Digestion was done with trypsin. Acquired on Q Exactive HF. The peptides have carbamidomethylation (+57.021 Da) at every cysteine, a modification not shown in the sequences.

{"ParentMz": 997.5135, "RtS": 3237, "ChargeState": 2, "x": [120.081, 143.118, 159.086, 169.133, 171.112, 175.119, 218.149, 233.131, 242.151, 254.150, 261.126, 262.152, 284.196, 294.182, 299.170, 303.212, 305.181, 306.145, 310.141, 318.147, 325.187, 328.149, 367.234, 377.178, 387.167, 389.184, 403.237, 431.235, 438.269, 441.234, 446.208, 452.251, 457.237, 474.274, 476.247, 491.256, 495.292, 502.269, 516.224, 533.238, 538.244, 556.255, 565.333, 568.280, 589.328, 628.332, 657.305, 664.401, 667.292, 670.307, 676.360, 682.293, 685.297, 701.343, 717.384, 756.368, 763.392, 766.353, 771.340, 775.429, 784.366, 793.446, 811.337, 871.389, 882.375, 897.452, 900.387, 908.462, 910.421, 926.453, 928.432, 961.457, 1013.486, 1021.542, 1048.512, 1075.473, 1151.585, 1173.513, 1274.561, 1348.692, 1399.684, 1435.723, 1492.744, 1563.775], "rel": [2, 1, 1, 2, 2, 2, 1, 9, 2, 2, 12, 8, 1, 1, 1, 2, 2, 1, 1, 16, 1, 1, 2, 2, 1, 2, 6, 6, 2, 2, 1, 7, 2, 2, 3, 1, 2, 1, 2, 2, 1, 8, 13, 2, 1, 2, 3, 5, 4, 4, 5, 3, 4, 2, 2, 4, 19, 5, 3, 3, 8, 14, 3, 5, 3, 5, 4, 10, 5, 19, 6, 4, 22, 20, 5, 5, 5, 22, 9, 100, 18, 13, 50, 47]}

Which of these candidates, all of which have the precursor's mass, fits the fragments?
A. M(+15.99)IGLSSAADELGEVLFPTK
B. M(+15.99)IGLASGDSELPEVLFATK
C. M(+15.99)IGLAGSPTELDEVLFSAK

Answer C: M(+15.99)IGLAGSPTELDEVLFSAK.

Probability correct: 99%
Fragment assignments: 218.149: y2, 305.181: y3, 452.251: y4, 565.333: y5, 664.401: y6, 793.446: y7, 908.462: y8, 1021.542: y9, 1348.692: y12, 1435.723: y13, 1492.744: y14, 1563.775: y15, 261.126: b2, 318.147: b3, 431.235: b4, 502.269: b5, 775.429: y7-H2O, 254.150: b3-CH4SO, 367.234: b4-CH4SO, 438.269: b5-CH4SO, 495.292: b6-CH4SO, 233.131: a2, 403.237: a4, 474.274: a5, 143.118: internal-IG-CO, 171.112: internal-IG, 242.151: internal-GLA, 284.196: internal-IGL, 299.170: internal-GLAG, 306.145: internal-FSA, 310.141: internal-PTE-H2O, 328.149: internal-PTE, 441.234: internal-PTEL, 556.255: internal-PTELD, 685.297: internal-PTELDE, 120.081: imm F